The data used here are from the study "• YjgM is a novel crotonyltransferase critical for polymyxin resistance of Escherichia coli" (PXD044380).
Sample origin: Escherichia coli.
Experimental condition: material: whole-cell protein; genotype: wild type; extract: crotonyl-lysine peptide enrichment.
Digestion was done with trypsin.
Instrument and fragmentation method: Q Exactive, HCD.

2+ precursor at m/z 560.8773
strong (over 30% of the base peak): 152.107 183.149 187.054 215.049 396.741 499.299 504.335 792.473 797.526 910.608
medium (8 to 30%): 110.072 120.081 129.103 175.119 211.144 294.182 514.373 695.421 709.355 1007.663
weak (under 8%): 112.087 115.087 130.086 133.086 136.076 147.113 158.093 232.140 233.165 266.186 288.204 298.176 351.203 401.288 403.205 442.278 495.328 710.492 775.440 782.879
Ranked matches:
1. IPLSK[+68.0262]LILR	high
Modifications: crotonylation on K5 | Monoisotopic mass: 1119.7380 Da | Error: +1.9 ppm | Source protein: Uncharacterized electron transport protein YkgF (ykgF, P77536) | Residues: 376-384 | Organism: Escherichia coli | Order not fixed by the main ion series: none
Fragment annotation:
797.53,y6
504.34,y8^2
183.15,a2
910.61,y7
211.14,b2
175.12,y1
1007.66,y8
514.37,y4
710.49,y5
401.29,y3
288.20,y2
495.33,y8-H2O^2
158.09,y1-NH3
112.09,R-NH3 immonium
298.18,int PLS